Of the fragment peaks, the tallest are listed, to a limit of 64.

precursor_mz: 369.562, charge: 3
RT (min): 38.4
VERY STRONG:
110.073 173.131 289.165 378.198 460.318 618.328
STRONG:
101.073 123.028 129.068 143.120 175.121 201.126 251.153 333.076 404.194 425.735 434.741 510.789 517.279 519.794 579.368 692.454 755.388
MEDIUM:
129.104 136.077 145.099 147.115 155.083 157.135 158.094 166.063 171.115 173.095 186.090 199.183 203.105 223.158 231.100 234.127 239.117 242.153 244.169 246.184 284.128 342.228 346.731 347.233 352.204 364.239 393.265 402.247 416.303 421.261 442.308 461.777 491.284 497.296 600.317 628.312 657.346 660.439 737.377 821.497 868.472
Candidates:
1. IATELYLKR [90%]
Modifications: none | Chemical formula: C51H87N13O14 | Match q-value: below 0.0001 | Measured neutral mass: 1105.664 Da | Order not shown by the fragments: L7-K8
Fragment assignments:
m/z 136.077: imm(Y)
m/z 157.135: a2
m/z 158.094: y1-NH3
m/z 175.121: y1
m/z 346.731: y5²⁺
m/z 402.247: y6-H2O²⁺
m/z 416.303: y3
m/z 461.777: y7²⁺
m/z 497.296: y8²⁺
m/z 579.368: y4
m/z 692.454: y5
m/z 821.497: y6
Likely also present: AGILHTIDGGR (3+), giving b2 129.068, b3 242.153, y3 289.165, y4 404.194, y5 517.279, y6 618.328, y7 755.388, y8 868.472

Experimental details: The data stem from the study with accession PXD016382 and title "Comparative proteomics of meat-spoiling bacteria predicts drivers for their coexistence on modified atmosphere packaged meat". Conditions of this sample: material: bacterial cells; medium: meat simulation medium; time: exponential growth phase. For digestion, trypsin was used. Instrument = Q Exactive HF-X; fragmentation = HCD.